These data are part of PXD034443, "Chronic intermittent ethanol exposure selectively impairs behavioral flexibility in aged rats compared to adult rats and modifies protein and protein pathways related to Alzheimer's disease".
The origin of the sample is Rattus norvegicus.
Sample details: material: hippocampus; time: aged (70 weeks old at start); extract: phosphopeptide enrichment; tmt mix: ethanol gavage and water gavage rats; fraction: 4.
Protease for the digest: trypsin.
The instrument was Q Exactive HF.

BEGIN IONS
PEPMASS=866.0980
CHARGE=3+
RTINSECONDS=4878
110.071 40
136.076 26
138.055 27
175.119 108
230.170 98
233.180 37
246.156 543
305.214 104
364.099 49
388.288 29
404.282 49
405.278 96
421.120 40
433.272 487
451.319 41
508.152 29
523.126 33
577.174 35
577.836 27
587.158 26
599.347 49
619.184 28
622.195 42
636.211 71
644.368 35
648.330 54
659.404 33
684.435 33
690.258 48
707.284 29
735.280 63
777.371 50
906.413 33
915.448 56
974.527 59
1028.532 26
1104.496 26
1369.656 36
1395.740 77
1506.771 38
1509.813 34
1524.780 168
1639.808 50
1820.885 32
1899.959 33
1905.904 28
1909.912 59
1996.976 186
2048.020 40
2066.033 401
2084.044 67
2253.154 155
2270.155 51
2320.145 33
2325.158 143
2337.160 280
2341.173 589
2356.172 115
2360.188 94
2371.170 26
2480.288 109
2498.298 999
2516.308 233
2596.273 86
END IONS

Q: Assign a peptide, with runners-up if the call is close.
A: [+304.2071]-QPS[+79.9663]LFDEGK[+304.2071]EETSVDAR
Match confidence: 0.99
Next best: none found

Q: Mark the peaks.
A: 175.12 [y1] | 246.16 [y2] | 305.21 [cleaved tag] | 405.28 [a1] | 433.27 [b1] | 599.35 [b3-H3PO4] | 648.33 [y6] | 777.37 [y7] | 906.41 [y8] | 974.53 [b6-H3PO4] | 1395.74 [y10] | 1506.77 [y11-H2O] | 1524.78 [y11] | 1639.81 [y12] | 1899.96 [y14] | 2066.03 [y16-H3PO4] | 2253.15 [b15-H3PO4] | 2596.27 [precursor]

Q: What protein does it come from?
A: Exosome complex component 10 (Exosc10, D4A1X2), residues 634 to 650.

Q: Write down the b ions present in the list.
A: b1.